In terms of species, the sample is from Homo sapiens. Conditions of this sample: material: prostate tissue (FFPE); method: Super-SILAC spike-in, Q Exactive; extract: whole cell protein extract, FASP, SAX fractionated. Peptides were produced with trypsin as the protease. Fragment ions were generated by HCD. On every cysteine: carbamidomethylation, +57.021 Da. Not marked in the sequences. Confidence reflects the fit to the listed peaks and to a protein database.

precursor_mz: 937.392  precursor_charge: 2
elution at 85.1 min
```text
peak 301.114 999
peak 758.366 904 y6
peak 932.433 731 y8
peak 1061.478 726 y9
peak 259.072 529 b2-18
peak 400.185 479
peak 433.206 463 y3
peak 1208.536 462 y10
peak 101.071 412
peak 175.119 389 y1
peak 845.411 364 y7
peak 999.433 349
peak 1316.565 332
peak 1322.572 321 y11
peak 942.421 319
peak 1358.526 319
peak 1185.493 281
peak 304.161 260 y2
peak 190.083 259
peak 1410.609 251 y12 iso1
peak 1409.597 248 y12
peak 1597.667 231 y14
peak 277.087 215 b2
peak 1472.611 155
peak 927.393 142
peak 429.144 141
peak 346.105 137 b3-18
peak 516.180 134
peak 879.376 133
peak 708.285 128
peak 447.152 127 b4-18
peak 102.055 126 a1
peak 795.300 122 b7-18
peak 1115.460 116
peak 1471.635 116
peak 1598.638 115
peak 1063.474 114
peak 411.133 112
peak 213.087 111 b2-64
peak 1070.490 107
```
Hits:
#1 EM[+15.9949]STSNFESSPEVEER [near certain]
Theoretical neutral mass: 1872.7684 Da
Intensity explained: 56%
Source protein: Serine/arginine repetitive matrix protein 2 (SRRM2, Q9UQ35)
Protein positions: 1262-1277